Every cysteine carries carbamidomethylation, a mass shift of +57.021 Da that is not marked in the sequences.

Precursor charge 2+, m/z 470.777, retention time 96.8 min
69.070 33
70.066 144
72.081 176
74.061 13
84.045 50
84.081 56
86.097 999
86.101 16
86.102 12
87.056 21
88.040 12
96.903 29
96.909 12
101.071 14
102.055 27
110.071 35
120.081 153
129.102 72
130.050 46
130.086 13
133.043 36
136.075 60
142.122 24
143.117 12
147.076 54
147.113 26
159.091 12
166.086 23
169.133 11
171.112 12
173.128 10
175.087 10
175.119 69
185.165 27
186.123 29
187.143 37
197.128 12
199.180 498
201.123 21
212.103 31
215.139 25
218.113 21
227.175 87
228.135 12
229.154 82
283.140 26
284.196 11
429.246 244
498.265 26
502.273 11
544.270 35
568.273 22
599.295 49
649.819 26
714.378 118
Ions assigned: {"immonium P": 70.066, "immonium K-NH3": 84.081, "immonium L/I": 86.097, "immonium N": 87.056, "immonium D": 88.040, "y1-H2O": 129.102, "y1-NH3": 130.086, "int(IG-CO)": 143.117, "y1": 147.113, "int(IG)": 171.112, "a2": 199.180, "y2-NH3": 201.123, "int(PN)": 212.103, "b2": 227.175, "int(PNA)": 283.140, "b3": 284.196, "y4": 429.246, "y5": 544.270, "y7": 714.378}
What it could be:
1) LIGIDPNAK, 0.99
Calculated mass: 939.5389 Da | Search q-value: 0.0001

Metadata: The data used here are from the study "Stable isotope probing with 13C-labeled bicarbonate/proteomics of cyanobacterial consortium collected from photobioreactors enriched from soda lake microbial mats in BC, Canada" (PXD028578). Sample details: organism: cyanobacterial consortium (Candidatus Phormidium alkaliphilum with heterotrophic bacteria); material: cell pellet; treatment: 13C-bicarbonate (2% 13C); setting: stirred photobioreactor, 16:8 h light:dark. Enzymatic digestion was performed using trypsin. The mass spectrometer used was Q Exactive, with HCD as the fragmentation method.